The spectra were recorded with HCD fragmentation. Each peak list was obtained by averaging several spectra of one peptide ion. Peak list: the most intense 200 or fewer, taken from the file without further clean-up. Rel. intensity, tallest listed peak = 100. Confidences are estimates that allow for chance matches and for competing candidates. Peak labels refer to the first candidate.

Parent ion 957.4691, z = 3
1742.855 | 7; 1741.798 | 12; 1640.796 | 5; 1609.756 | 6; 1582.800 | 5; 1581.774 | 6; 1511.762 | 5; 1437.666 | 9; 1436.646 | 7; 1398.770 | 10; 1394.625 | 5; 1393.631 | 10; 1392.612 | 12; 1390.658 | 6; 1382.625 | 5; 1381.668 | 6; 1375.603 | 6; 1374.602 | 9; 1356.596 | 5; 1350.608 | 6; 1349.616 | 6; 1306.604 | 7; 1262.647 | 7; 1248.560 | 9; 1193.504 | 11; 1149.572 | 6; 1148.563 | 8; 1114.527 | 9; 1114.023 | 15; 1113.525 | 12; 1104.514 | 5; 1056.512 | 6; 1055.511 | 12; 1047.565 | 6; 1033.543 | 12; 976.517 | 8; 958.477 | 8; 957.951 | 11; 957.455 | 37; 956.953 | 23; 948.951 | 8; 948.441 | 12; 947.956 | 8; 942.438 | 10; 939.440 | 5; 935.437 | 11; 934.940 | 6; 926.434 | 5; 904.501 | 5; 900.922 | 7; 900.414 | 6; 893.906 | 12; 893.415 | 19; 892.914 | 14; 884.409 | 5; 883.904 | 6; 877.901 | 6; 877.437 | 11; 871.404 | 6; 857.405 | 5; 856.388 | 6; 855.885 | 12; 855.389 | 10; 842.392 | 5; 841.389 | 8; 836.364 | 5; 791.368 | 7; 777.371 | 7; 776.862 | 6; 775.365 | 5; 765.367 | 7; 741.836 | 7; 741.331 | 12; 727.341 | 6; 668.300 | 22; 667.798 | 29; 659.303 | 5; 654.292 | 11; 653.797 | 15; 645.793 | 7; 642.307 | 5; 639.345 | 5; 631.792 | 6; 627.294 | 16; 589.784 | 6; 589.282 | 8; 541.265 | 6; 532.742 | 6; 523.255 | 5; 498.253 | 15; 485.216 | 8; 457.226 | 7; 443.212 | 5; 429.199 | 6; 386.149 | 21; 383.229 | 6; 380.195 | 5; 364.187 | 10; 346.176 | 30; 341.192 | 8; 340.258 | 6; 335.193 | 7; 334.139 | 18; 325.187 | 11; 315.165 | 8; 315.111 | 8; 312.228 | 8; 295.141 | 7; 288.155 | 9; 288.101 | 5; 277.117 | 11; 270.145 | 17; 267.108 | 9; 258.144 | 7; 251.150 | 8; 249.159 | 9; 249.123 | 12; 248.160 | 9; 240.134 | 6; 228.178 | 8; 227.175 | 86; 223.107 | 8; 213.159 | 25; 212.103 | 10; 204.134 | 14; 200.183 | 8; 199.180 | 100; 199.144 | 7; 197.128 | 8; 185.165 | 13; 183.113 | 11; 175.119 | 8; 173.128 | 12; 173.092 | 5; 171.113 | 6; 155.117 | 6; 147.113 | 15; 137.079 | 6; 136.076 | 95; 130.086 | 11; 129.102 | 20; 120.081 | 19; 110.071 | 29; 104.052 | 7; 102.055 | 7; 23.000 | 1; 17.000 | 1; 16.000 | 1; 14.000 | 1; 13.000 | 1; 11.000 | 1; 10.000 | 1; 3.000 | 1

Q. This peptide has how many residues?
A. A total of 26 residues.

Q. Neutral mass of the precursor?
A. The value is 2869.385 Da, the product of (m/z − 1.00728) and 3.

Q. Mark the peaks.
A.
147.113: y1
248.160: y2
335.193: y3
498.253: y4
627.294: y5
877.437: y7
976.517: y8
1033.543: y9
1148.563: y10
1511.762: y13
1640.796: y14
1741.798: y15
871.404: y15²⁺
1113.525: y20²⁺
227.175: b2
340.258: b3
1609.756: b15
129.102: y1-H2O
130.086: y1-NH3
947.956: y17-NH3²⁺
1104.514: y20-H2O²⁺
199.180: a2
1581.774: a15
957.455: prec³⁺
270.145: LSS-H2O internal
288.155: LSS internal
315.111: PGC[Carbamidomethyl] internal
346.176: VE[Cation:Na]I-H2O internal
364.187: VE[Cation:Na]I internal
380.195: LHE internal
386.149: PGC[Carbamidomethyl]A internal
485.216: PGC[Carbamidomethyl]AV internal
102.055: Imm-E
104.052: Imm-M
110.071: Imm-H
136.076: Imm-Y
137.079: Imm-Y iso1
200.183: a2 iso1
228.178: b2 iso1
1114.023: y20²⁺ iso1
1114.527: y20²⁺ iso2
1149.572: y10 iso1
1582.800: a15 iso1

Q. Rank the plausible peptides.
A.
1) ILLSSMPGC[Carbamidomethyl]AVTEVEIDGVLHEYSTK and a sodium ion in place of a proton (+21.982 Da), position not fixed by the fragments, 0.99

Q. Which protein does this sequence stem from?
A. DNA-directed RNA polymerase subunit alpha (rpoA, P0A7Z4), residues 46 to 71.

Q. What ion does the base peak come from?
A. At m/z 199.180: a2, corresponding to the first 2 residues (IL), charge 1+, minus CO.

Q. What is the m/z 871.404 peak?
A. m/z 871.404 represents y15²⁺, namely the last 15 residues (TEVEIDGVLHEYSTK), charge 2+.